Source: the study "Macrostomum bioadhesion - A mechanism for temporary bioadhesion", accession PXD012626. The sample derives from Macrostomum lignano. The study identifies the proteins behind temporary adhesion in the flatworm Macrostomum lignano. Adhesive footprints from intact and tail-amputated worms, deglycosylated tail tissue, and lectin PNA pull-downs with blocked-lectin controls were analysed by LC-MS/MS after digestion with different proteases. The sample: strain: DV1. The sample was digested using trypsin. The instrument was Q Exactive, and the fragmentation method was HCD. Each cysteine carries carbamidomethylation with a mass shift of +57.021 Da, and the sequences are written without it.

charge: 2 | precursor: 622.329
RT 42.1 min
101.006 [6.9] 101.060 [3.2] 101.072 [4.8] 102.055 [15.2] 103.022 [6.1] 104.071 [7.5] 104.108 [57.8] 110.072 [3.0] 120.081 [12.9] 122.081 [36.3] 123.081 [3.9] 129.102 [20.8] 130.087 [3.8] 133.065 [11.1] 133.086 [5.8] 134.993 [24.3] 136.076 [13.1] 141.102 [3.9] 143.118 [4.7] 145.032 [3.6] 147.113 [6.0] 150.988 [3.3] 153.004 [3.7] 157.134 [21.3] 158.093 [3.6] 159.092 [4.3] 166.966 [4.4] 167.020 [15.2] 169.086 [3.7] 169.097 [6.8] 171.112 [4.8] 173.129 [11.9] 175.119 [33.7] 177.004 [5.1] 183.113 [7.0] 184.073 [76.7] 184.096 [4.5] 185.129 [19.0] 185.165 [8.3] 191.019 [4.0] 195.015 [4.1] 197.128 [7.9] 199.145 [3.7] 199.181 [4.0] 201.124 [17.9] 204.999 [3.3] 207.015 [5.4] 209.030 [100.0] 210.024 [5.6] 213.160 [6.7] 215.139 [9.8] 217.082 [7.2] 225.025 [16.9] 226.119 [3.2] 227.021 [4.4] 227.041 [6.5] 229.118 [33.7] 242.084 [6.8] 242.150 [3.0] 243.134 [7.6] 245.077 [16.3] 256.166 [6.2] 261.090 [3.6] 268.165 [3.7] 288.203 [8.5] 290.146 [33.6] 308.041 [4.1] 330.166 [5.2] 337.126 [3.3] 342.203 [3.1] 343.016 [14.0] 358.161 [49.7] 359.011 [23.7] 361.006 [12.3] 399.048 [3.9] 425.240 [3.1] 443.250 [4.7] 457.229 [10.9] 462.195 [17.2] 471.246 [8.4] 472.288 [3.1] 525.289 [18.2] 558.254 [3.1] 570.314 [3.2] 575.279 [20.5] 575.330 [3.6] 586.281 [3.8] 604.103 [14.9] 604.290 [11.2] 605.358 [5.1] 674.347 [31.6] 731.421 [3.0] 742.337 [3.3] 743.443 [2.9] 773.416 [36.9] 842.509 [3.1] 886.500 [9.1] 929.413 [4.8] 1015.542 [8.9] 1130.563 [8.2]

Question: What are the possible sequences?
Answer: IDEIVVLGDDR
P(correct): 99%

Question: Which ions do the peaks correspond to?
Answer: y1 = 175.119, y2 = 290.146, y4 = 462.195, y5 = 575.279, y6 = 674.347, y7 = 773.416, y8 = 886.500, y9 = 1015.542, y10 = 1130.563, b2 = 229.118, b3 = 358.161, b4 = 471.246, b5 = 570.314, y1-17 = 158.093, y5-17 = 558.254, a2 = 201.124, a3 = 330.166, a4 = 443.250, int EIV = 342.203, int DEIV = 457.229, immonium E = 102.055

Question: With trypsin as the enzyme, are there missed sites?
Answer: Zero.

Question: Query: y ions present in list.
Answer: y1, y2, y4, y5, y6, y7, y8, y9 and y10.

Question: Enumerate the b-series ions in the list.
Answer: b2, b3, b4 and b5.

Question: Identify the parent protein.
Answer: PHB domain-containing protein (A0A1I8ILN5), residues 1125 to 1135 (not unique: other genes encoding it, 12).